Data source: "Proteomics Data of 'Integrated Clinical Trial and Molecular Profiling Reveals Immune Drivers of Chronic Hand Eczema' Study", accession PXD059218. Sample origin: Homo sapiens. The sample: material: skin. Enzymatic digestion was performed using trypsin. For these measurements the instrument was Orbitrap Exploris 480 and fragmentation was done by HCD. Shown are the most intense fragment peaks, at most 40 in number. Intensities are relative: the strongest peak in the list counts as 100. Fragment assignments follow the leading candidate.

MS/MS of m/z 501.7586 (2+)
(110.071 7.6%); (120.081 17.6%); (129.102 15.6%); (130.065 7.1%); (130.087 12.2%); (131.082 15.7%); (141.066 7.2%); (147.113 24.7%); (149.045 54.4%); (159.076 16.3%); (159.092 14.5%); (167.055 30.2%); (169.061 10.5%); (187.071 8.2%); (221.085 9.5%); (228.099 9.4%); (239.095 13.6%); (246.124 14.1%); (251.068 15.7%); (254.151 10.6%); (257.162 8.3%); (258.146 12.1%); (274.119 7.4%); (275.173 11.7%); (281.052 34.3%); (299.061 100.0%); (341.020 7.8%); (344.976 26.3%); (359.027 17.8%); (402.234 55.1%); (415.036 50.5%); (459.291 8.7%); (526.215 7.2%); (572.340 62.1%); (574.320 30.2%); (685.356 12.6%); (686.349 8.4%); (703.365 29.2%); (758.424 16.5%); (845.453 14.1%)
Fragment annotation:
ion	m/z
y1 +K	147.113
y2 +Q	275.173
y4 +AL	459.291
y5 +D	574.320
y6 +E	703.365
b2 +EG	187.071
y1-H2O	129.102
y1-NH3	130.087
y2-H2O	257.162
y2-NH3	258.146
y6-H2O	685.356
b2-H2O	169.061
b5-H2O	526.215
a2	159.076
Call: EGLEDALQK [secure]
Molecular formula: C42H71N11O17
Observed mass: 1001.503 Da
Residues whose order the peaks leave open: E1-G2, A6-L7